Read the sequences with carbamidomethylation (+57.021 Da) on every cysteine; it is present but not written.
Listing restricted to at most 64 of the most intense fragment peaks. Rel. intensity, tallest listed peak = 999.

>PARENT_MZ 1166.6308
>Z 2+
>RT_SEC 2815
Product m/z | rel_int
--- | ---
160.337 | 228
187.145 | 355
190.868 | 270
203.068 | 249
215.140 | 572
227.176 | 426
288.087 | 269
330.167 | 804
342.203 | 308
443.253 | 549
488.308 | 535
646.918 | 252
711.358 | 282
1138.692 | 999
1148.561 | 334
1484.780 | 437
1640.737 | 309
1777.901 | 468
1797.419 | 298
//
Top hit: TLDLLYEMTNPLNVQVIVEK (highly likely)
Modifications: none; Formula: C105H174N24O33S; Monoisotopic mass: 2331.2396 Da; Matched intensity: 57%
Peaks accounted for:
m/z 488.308: y4
m/z 1138.692: y10
m/z 215.140: b2 +TL
m/z 330.167: b3 +D
m/z 443.253: b4 +L
m/z 187.145: a2
m/z 227.176: internal-LL
m/z 342.203: internal-LDL

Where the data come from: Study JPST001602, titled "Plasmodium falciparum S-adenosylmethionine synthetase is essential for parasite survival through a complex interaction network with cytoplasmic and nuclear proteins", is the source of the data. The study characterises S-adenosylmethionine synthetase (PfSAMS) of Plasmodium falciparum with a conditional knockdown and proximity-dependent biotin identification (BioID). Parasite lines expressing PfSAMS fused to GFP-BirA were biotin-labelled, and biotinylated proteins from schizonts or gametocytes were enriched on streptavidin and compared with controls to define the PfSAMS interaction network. Sample conditions: organism: Plasmodium falciparum; strain: NF54; extract: streptavidin pull-down of biotinylated proteins; method: nanoLC-MS/MS Orbitrap Exploris 480 DDA positive mode. The peptides come from proteins digested with trypsin. Note that fragmentation was by HCD.